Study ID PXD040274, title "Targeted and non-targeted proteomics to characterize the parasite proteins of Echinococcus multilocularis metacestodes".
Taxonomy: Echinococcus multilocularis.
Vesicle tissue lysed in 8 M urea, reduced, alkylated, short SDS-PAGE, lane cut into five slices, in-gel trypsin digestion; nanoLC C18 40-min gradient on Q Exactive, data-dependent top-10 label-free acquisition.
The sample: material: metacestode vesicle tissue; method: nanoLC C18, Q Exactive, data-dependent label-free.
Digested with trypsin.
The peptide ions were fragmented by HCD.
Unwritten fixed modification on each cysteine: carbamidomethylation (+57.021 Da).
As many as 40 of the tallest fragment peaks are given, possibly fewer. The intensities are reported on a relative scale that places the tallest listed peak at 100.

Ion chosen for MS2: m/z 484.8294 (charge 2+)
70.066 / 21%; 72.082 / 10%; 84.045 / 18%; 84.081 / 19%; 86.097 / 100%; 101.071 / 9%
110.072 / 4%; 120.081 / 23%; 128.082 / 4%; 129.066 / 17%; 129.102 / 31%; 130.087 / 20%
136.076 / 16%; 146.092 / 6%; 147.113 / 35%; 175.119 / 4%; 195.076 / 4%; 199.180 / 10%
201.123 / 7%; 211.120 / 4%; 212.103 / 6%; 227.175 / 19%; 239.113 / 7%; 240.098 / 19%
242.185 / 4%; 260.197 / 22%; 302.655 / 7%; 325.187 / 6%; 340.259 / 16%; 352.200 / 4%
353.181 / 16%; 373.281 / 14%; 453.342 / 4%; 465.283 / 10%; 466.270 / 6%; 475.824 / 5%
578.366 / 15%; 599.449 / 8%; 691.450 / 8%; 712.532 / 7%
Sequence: QQLLLLLK
Confidence: secure, 99%
Mass error: +1.3 ppm
Share of listed intensity explained: 75%
Bond coverage: 5 of 7
From protein: Indoleamine 23 dioxygenase 2 (A0A068Y8F7)
Protein positions: 202-209
Precursor neutral mass: 967.644 Da
Order not shown by the fragments: none
Identified fragments: 147.113 -> y1 | 260.197 -> y2 | 373.281 -> y3 | 599.449 -> y5 | 712.532 -> y6 | 129.102 -> y1-H2O | 130.087 -> y1-NH3 | 242.185 -> y2-H2O | 239.113 -> b2-H2O | 240.098 -> b2-NH3 | 352.200 -> b3-H2O | 353.181 -> b3-NH3 | 465.283 -> b4-H2O | 466.270 -> b4-NH3 | 578.366 -> b5-H2O | 691.450 -> b6-H2O | 101.071 -> a1 | 475.824 -> prec-H2O(2+) | 199.180 -> internal LL-CO | 227.175 -> internal LL | 340.259 -> internal LLL | 453.342 -> internal LLLL | 84.045 -> Imm-Q-NH3 | 84.081 -> Imm-K-NH3 | 86.097 -> Imm-L/I